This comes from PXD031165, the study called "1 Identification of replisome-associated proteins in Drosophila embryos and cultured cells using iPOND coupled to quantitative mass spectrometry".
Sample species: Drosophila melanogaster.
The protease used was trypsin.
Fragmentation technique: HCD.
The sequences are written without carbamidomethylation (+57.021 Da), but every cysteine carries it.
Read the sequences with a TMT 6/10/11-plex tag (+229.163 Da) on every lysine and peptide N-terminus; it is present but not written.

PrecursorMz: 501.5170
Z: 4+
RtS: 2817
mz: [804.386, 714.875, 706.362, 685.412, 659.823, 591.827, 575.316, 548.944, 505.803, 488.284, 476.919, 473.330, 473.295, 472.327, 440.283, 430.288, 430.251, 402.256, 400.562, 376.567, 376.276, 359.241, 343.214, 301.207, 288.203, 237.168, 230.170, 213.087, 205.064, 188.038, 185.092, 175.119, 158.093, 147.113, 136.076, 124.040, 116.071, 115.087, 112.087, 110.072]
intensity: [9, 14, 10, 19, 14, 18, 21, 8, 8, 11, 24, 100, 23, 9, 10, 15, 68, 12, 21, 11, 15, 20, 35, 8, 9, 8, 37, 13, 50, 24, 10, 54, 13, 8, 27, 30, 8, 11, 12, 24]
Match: RAIDSVRGDNDSEALR, strong
Modified residues: only the fixed ones | Formula: C78[13C]4H140N27[15N]O30 | Calculated mass: 2002.0395 Da | Precursor error: -0.3 ppm | Intensity explained: 41% | Bonds covered: 7 of 15 | Protein: MICOS complex subunit Mic60 (Mitofilin, P91928) | Residues: 419-434 | Organism: Drosophila melanogaster
Fragment assignments:
175.119  y1
230.170  whole tag
343.214  b4²⁺
476.919  b11³⁺
400.562  b9³⁺
575.316  y5
359.241  y3
591.827  b9-NH3²⁺
659.823  y12²⁺
714.875  b11²⁺
158.093  y1-NH3
112.087  imm. R-NH3
488.284  y4
706.362  b11-NH3²⁺
440.283  b2-NH3
804.386  y7
288.203  y2
548.944  b13³⁺
505.803  b7-NH3²⁺